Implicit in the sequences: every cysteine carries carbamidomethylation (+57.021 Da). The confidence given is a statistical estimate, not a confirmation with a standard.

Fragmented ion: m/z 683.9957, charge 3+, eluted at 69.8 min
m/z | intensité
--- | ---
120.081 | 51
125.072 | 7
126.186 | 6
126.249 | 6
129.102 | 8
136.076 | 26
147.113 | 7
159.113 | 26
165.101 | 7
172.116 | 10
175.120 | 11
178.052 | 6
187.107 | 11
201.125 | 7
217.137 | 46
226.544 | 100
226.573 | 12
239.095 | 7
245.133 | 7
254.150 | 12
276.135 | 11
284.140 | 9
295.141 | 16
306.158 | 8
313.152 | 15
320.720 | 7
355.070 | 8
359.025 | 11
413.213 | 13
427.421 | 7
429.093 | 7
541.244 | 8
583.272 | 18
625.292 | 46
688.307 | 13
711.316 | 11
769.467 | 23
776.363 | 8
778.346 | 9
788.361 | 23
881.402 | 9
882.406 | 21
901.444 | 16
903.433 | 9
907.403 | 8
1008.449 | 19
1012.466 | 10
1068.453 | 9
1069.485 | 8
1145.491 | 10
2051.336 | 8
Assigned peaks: 120.08: Imm-F | 217.14: a2 | 1008.45: y9 | 711.32: y12++ | 175.12: y1 | 1145.49: y10 | 284.14: b3-H2O | 778.35: y7 | 903.43: y16++ | 907.40: y8 | 245.13: b2
Match: MLGTLIFEHTEGASDCLR 0.90
Molecular formula: C87H140N24O29S2
Calculated monoisotopic mass: 2048.9659 Da
Precursor error: -0.3 ppm
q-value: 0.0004
Precursor neutral mass: 2048.965 Da

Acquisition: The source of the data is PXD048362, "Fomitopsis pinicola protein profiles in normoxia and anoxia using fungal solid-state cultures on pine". Source species: Fomitopsis pinicola. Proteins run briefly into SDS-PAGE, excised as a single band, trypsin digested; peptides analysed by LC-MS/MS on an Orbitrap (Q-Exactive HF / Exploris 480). Digested with trypsin. Measurements were performed with Orbitrap Exploris 480 as the instrument.